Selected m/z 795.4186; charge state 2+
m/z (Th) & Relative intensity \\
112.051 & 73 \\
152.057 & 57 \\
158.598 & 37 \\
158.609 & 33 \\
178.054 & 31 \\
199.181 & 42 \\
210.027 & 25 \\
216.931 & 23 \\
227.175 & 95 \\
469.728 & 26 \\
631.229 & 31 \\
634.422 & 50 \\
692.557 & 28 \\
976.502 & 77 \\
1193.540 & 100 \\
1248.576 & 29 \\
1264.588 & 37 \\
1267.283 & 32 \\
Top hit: LLVAGC(+57.02)GPVFQLC(+57.02)R (90%)
Chemical formula: C70H116N20O18S2 | Theoretical neutral mass: 1588.8218 Da | Precursor mass error: +0.5 ppm | From protein: Elongation factor P--(R)-beta-lysine ligase (epmA, P0A8N9) | Taxon: Escherichia coli
Peak annotations:
  199.181 a2
  227.175 b2
  976.502 y8
  1193.540 y10
  1264.588 y11

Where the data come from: The analysed material came from Escherichia coli. Minicells purified and lysed; anti-GFP pull-down of MS2-GFP-bound mRNA-protein complexes; on-bead trypsin digestion, C18 stage tips; nano-UPLC (Easy-nLC1000) 240-min gradient on Q Exactive Plus, HCD; MaxQuant/Perseus analysis. Sample details: strain: chi1488 (minicell-producing); material: minicells (cell poles); extract: anti-GFP pull-down of MS2-GFP-bound RNA, on-bead tryptic digest. For digestion, trypsin was used. Spectra from Q Exactive Plus. Note that fragments of known charge are reported as if singly charged.